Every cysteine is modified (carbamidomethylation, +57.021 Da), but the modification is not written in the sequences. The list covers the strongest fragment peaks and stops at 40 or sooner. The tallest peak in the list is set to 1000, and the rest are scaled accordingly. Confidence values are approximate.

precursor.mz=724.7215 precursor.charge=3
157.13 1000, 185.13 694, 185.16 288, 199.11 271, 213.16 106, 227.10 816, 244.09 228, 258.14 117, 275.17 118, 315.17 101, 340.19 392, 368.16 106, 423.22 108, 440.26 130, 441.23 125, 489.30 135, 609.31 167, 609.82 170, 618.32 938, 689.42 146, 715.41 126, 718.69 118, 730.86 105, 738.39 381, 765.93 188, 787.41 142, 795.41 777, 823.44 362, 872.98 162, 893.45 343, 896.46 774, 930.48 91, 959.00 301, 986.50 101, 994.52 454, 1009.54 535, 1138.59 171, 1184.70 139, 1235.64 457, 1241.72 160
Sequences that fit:
1. ALAGDVDTSTGPGNKVSITLQK, 0.99
PTMs: none
Formula: C92H158N26O34
Monoisotopic mass: 2171.1434 Da
Share of listed intensity explained: 37%
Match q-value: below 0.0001
Source protein: Anti-sigma factor (Partial match) (rshA, Q0RD57)
Peak identities:
m/z 157.13: a(2)
m/z 185.13: b(2)
m/z 994.52: y(20) 2+
m/z 823.44: y(16) 2+
m/z 959.00: y(19) 2+
m/z 244.09: int AGD
m/z 765.93: y(15) 2+
m/z 872.98: y(17) 2+
m/z 1241.72: y(12)
m/z 689.42: y(6)
m/z 1184.70: y(11)
m/z 489.30: y(4)
m/z 715.41: y(14) 2+
m/z 275.17: y(2)
m/z 258.14: y(2)-NH3
m/z 930.48: y(18) 2+
Apparently also in the isolation window: IVPELTGPNSPAPR/2 at m/z 724.40, with b(2) 213.16, y(4) 440.26, y(7) 738.39, y(8) 795.41, y(9) 896.46, y(10) 1009.54, y(11) 1138.59, y(12) 1235.64

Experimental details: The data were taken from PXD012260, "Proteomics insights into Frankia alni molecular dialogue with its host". Sample from Frankia alni ACN14a. Sample conditions: strain: ACN14a. The enzyme used for digestion was trypsin. Instrument of acquisition: Q Exactive.